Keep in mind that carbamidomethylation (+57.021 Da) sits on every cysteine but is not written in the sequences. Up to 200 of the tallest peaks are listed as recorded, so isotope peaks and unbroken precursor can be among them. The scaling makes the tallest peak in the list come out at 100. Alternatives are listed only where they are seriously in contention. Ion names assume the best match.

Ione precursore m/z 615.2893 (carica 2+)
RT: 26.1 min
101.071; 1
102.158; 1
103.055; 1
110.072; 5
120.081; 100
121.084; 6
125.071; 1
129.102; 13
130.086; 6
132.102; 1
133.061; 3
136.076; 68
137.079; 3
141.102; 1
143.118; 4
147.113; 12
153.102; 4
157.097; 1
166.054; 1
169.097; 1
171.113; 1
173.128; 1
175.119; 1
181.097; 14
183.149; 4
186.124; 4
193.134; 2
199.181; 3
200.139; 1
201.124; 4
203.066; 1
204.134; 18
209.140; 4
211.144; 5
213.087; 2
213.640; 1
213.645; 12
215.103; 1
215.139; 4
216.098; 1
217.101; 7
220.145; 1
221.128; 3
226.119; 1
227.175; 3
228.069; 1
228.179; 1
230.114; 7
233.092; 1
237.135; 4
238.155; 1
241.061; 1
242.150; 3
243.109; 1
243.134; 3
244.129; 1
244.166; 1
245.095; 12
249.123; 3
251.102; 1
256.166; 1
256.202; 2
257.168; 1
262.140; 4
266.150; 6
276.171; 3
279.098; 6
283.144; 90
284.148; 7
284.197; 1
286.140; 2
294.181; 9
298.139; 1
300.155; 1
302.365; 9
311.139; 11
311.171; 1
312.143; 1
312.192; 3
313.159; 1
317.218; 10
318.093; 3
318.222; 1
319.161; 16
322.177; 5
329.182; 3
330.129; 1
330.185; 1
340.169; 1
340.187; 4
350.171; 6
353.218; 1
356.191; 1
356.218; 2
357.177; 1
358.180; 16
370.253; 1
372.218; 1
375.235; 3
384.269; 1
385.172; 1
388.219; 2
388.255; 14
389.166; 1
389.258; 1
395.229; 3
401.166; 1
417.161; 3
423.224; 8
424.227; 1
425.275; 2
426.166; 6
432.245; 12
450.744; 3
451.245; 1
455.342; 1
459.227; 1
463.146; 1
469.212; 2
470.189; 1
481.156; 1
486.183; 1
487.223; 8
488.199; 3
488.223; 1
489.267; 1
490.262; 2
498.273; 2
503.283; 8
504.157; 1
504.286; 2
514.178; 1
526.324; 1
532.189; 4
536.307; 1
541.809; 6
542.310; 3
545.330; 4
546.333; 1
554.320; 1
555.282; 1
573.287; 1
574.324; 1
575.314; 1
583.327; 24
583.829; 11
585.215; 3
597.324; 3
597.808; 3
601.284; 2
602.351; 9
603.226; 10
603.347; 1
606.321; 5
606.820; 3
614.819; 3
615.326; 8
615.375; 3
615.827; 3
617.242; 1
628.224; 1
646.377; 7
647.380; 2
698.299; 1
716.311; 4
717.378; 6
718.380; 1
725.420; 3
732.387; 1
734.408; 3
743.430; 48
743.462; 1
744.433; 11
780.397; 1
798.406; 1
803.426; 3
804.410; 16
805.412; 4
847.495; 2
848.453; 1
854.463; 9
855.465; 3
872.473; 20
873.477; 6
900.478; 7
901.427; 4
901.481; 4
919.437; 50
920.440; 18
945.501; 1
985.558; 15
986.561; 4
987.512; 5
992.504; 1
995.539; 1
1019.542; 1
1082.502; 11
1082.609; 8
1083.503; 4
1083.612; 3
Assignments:
- 147.113: y1 +K
- 204.134: y2 +G
- 317.218: y3 +L
- 388.255: y4 +A
- 503.283: y5 +D
- 602.351: y6 +V
- 717.378: y7 +D
- 804.410: y8 +S
- 919.437: y9 +D
- 1082.502: y10 +Y
- 311.139: b2 +FY
- 426.166: b3 +D
- 628.224: b5 +SD
- 129.102: y1-18
- 130.086: y1-17
- 186.124: y2-18
- 901.427: y9-18
- 283.144: a2
- 143.118: internal LG-28
- 171.113: internal LG
- 203.066: internal DS
- 215.103: internal DV
- 242.150: internal ALG
- 251.102: internal YD-28
- 279.098: internal YD
- 286.140: internal VDA
- 300.155: internal DAL
- 318.093: internal DSD
- 330.129: internal DVD
- 357.177: internal DALG
- 401.166: internal DVDA
- 417.161: internal DSDV
- 481.156: internal YDSD
- 120.081: imm(F)
- 136.076: imm(Y)
- 121.084: imm(F)+i
- 137.079: imm(Y)+i
- 284.148: a2+i
- 312.143: b2+i
- 318.222: y3+i
- 389.258: y4+i
- 504.286: y5+i
- 718.380: y7+i
- 805.412: y8+i
- 920.440: y9+i
- 1083.503: y10+i
ID: FYDSDVDALGK
Conf.: 0.99
Chemical formula: C55H80N12O20
Theoretical neutral mass: 1228.5612 Da
Precursor mass error: +2.3 ppm
Matched intensity: 48%
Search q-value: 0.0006
Residues the ladder does not order: none
Probably co-isolated: M[+15.9949]PIEPTIIGDK (2+), giving b2 245.095, y2 262.140, y3 319.161, b3 358.180, y4 432.245, b4 487.223, y5 545.330, y6 646.377, y7 743.430, b7 798.406, y8 872.473, y9 985.558, y10 1082.609

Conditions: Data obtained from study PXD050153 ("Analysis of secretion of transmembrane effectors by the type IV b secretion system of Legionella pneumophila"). This sample is of Legionella pneumophila origin. Digestion was done with trypsin. Mass spectrometer: Q Exactive. Fragmentation method: HCD.